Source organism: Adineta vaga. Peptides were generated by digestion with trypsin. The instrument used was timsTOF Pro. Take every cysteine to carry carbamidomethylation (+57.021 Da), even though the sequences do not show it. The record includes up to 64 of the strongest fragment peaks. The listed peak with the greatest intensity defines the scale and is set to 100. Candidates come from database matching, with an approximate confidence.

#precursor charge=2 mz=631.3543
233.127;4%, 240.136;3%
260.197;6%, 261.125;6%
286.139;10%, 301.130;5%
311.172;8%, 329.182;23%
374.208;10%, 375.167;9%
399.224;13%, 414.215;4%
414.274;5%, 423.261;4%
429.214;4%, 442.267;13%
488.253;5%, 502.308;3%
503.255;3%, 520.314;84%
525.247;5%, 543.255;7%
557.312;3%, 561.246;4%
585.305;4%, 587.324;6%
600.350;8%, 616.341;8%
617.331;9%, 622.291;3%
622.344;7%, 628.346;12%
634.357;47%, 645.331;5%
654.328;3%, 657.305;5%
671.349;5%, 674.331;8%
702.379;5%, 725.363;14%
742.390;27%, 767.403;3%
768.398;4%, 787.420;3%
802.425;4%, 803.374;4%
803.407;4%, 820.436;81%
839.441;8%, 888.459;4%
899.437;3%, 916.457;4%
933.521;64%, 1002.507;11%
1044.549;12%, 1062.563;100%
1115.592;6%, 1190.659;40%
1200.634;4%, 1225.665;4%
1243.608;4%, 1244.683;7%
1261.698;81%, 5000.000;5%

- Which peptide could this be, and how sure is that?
  AKELWNPYLK
Probability correct: 99%

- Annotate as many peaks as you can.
  1062.563 -> y8; 520.314 -> y4; 1261.698 -> parent; 820.436 -> y6; 933.521 -> y7; 634.357 -> y5; 1190.659 -> y9; 742.390 -> b6; 329.182 -> b3; 725.363 -> b6-NH3; 442.267 -> b4; 628.346 -> b5; 1044.549 -> y8-H2O; 1002.507 -> b8; 374.208 -> internal-PYL; 617.331 -> y5-NH3; 375.167 -> internal-NPY; 839.441 -> b7; 311.172 -> b3-H2O; 600.350 -> a5; 543.255 -> internal-ELWN; 622.344 -> parent-H2O++; 1115.592 -> b9; 260.197 -> y2; 587.324 -> y9-NH3++; 261.125 -> internal-PY; 414.274 -> a4; 488.253 -> internal-NPYL; 301.130 -> internal-WN; 561.246 -> internal-WNPY; 414.215 -> internal-LWN; 423.261 -> y3; 233.127 -> internal-PY-CO; 429.214 -> internal-ELW; 803.407 -> y6-NH3; 557.312 -> internal-KELW